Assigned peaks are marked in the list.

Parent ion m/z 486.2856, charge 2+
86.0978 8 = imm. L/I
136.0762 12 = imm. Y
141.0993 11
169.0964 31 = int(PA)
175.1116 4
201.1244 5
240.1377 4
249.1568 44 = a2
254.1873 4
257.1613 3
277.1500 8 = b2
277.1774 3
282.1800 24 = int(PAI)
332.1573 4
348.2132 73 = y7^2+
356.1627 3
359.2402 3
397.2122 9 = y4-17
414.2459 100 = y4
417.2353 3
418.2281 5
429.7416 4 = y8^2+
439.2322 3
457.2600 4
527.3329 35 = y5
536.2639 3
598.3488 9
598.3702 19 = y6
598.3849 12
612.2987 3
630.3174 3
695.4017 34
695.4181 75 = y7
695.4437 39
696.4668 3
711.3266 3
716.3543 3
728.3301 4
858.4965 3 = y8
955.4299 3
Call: LYPAIPAAR, probability 99%
Molecular formula: C46H74N12O11
Calculated mass: 970.5600 Da
Precursor error: -3.4 ppm
Cleavages seen: 5 of 8
Protein: DNA (cytosine-5)-methyltransferase 3B (DNMT3B, Q9UBC3)
Protein positions: 563-571
Organism: Homo sapiens
Precursor neutral mass: 970.557 Da
Stretches of unproven order: P6-R9

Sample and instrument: Sample source (organism): Homo sapiens. Deep single-shot proteome profiling of a human induced pluripotent stem cell line using a two-meter monolithic silica C18 capillary column without prefractionation. There are no experimental groups; runs appear to be repeated analyses of three samples. Sample details: strain: 585A1 induced pluripotent stem cell line; material: cells. Proteolytic enzyme: trypsin. Instrument = TripleTOF 5600.